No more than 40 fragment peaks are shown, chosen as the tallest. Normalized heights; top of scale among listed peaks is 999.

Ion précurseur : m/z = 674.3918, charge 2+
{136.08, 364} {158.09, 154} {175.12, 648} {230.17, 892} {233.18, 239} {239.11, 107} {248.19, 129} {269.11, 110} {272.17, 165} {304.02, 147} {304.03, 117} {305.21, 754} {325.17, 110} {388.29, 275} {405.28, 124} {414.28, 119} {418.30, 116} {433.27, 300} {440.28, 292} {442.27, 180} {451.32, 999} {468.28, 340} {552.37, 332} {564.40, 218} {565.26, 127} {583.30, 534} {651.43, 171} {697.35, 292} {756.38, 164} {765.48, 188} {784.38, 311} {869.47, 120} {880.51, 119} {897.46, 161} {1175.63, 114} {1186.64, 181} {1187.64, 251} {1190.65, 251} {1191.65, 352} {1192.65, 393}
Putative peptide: [TMTpro]-QLHTEFLR (prob. 0.90)
PTMs: a TMTpro tag on the N-terminus; Chemical formula: C55[13C]7H99N15[15N]2O16; Calculated monoisotopic mass: 1346.7631 Da; Precursor error: +4.4 ppm; Share of listed intensity explained: 18%; Source protein: S-methylmethionine--homocysteine S-methyltransferase BHMT2 (Bhmt2, Q68FT5); Organism: Rattus norvegicus; Order taken from the database: L2-L7
Ions assigned:
- y1+, 175.12
- b1+, 433.27
- y1-NH3+, 158.09
- a1+, 405.28
- whole tag, 305.21

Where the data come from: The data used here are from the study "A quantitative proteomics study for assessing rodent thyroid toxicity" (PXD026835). The origin of the sample is Rattus norvegicus. Tissue lysed in RIPA buffer with inhibitors; SP3 digestion with trypsin; TMTpro 16-plex labelling; two fractions; nano-LC (UltiMate 3000, NanoMate ESI) on Q Exactive HF, top-15 data-dependent acquisition. Conditions of this sample: strain: Wistar (RjHan:WI), male; material: liver; fraction: 2. The digest was prepared with trypsin. Run on Q Exactive HF, fragmented with HCD.